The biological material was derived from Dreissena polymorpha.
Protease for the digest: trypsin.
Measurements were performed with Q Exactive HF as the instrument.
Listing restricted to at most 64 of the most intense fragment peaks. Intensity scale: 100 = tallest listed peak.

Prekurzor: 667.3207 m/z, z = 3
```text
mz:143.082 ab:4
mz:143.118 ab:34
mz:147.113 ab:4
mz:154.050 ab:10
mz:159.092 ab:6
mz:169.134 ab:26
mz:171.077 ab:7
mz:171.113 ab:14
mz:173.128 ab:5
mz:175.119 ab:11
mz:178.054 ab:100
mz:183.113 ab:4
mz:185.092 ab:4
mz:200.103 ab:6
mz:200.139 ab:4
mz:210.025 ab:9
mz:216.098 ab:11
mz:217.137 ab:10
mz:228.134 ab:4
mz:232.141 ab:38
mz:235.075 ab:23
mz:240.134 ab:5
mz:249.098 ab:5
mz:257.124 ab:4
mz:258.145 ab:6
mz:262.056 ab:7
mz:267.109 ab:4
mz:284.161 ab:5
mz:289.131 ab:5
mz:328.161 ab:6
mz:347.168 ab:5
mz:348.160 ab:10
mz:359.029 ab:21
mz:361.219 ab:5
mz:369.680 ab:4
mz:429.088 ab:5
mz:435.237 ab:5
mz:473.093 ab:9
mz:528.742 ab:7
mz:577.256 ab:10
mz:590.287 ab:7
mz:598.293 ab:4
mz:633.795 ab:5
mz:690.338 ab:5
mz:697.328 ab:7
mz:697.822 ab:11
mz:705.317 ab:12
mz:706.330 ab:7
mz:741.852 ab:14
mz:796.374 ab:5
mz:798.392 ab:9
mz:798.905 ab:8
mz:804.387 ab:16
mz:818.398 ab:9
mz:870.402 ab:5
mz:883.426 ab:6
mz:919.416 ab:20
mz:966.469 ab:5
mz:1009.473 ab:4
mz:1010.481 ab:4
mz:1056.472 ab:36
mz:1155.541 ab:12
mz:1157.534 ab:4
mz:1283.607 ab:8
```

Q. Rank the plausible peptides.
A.
  AVSM[Oxidation]LAQQVHDNLTEDGR	99%

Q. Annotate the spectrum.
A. {"175.119": "y(1) +R", "232.141": "y(2) +G", "347.168": "y(3) +D", "577.256": "y(5) +TE", "289.131": "y(5)^2", "690.338": "y(6) +L", "804.387": "y(7) +N", "919.416": "y(8) +D", "1056.472": "y(9) +H", "528.742": "y(9)^2", "1155.541": "y(10) +V", "1283.607": "y(11) +Q", "706.330": "y(12)^2 +Q", "741.852": "y(13)^2 +A", "798.392": "y(14)^2 +L", "171.113": "b(2) +AV", "258.145": "b(3) +S", "633.795": "y(11)-NH3^2", "697.328": "y(12)-H2O^2", "697.822": "y(12)-NH3^2", "240.134": "b(3)-H2O", "818.398": "b(15)-H2O^2", "143.118": "a(2)", "200.103": "int. AQ", "200.139": "int. QV-CO", "228.134": "int. QV", "235.075": "int. SM[Oxidation]", "257.124": "int. QQ", "328.161": "int. AQQ", "348.160": "int. SM[Oxidation]L"}

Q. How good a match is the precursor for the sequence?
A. The m/z should be 667.3216 in theory, so the error is -1.3 ppm.

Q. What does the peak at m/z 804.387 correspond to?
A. The peak at m/z 804.387 comes from y(7), that is, the last 7 residues (NLTEDGR), charge 1+.